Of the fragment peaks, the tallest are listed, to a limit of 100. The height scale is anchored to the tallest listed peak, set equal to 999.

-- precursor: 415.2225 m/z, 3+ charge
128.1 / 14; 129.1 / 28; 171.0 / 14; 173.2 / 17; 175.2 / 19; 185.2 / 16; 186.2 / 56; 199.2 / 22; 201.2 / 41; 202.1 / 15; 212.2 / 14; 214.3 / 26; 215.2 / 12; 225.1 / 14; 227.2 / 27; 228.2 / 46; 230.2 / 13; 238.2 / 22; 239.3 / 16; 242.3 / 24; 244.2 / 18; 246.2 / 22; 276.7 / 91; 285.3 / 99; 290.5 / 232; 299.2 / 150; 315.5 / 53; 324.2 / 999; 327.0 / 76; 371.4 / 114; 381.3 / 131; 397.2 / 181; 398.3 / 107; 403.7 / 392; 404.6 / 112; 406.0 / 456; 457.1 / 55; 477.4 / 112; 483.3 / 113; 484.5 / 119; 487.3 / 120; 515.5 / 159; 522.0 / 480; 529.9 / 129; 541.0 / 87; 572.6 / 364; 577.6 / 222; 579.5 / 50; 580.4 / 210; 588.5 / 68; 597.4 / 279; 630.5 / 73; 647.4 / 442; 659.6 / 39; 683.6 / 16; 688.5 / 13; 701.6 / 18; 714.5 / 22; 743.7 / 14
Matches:
1. GKSPLNPNNFR | moderate, 75%
Observed mass: 1242.646 Da
Identified fragments: b(2) (186.2); b(5)(2+) (242.3); b(6)(2+) (299.2); y(5)(2+) (324.2); y(6)(2+) (381.3); b(5) (483.3); y(9)(2+) (529.9); b(6)-18 (579.5); b(6) (597.4); y(5) (647.4)

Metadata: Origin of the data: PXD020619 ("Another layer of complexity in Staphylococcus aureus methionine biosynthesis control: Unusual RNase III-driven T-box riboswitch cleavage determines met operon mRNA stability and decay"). Derived from Staphylococcus aureus subsp. aureus str. Newman. Conditions of this sample: strain: Newman; material: cells; medium: chemically defined medium without methionine; treatment: methionine addition after methionine deprivation; dose: 10 mM methionine. Enzymatic digestion was performed using trypsin. Expect fragment mass errors of up to 0.5 m/z.